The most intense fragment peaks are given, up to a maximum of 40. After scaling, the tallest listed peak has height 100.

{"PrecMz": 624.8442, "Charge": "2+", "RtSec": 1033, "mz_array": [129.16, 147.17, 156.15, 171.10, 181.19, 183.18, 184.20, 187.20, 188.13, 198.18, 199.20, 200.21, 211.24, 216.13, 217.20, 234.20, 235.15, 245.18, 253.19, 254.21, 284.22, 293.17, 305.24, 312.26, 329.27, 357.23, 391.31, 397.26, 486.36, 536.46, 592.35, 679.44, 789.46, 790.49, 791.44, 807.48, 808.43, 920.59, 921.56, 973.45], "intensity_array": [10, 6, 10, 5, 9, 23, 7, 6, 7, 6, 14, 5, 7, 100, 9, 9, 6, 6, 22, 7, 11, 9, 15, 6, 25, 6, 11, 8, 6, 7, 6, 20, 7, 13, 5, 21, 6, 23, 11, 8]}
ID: TNILQSTSVASK 99%
Mods: none | Molecular formula: C52H93N15O20 | Theoretical neutral mass: 1247.6721 Da | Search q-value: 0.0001 | Source protein: Nucleolin 1 isoform X1 (LOC725047, A0A7M7G247) | Residues: 361-372 | Species: Apis mellifera | Neutral mass: 1247.674 Da
Fragment annotation: 129.16 -> y1-18, 147.17 -> y1, 188.13 -> a2, 198.18 -> b2-18, 199.20 -> b2-17, 216.13 -> b2, 234.20 -> y2, 305.24 -> y3, 312.26 -> b3-17, 329.27 -> b3, 592.35 -> y6, 679.44 -> y7, 789.46 -> y8-18, 790.49 -> y8-17, 791.44 -> y8-17 13C, 807.48 -> y8, 808.43 -> y8 13C, 920.59 -> y9, 921.56 -> y9 13C

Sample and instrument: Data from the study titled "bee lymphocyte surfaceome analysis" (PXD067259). The sample was prepared from Apis mellifera. Experimental condition: material: hemocytes; extract: cell-surface tryptic shaving peptides. The digestion used trypsin. Instrument: Orbitrap Exploris 240; fragmentation: HCD. Fragments were measured at unit resolution, so match them within 0.5 m/z.